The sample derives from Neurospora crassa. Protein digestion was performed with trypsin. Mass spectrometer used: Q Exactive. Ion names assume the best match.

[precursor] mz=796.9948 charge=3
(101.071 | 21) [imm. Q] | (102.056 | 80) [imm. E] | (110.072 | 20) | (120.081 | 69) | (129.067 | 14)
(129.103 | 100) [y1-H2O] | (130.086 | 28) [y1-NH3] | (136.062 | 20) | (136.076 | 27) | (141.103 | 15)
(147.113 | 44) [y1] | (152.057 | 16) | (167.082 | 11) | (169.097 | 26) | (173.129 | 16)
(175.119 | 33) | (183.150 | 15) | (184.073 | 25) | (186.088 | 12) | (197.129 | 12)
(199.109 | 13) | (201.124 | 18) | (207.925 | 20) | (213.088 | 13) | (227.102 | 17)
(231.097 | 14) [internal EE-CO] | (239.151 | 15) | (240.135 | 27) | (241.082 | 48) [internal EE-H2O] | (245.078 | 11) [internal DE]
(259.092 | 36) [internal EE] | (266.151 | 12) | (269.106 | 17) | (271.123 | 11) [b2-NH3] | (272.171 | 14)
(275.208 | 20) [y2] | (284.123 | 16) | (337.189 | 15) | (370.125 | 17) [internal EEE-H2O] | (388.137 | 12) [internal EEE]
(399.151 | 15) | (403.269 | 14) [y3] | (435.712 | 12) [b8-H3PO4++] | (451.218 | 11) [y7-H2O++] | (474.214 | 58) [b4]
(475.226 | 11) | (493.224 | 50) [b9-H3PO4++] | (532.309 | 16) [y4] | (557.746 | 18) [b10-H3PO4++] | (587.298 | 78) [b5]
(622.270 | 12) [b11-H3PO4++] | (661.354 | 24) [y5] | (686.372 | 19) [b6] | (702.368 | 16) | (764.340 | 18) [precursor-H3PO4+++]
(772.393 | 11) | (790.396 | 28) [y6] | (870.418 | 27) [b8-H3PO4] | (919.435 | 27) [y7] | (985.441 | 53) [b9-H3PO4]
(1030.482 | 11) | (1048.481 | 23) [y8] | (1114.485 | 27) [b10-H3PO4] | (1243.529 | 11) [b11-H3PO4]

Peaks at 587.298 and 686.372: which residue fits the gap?
The interval measures 99.074 and matches valine (V), residue mass 99.068.

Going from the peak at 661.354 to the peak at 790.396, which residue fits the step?
The residue mass of glutamate (E) is 129.043, which matches the gap of 129.042.

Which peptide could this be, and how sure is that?
MRGEIVS(ph)DDEEEEEEEQKK
How sure: 0.99

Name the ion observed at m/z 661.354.
The m/z 661.354 peak is y5, meaning the last 5 residues (EEQKK), charge 1+.

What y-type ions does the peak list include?
y1, y2, y3, y4, y5, y6, y7 and y8.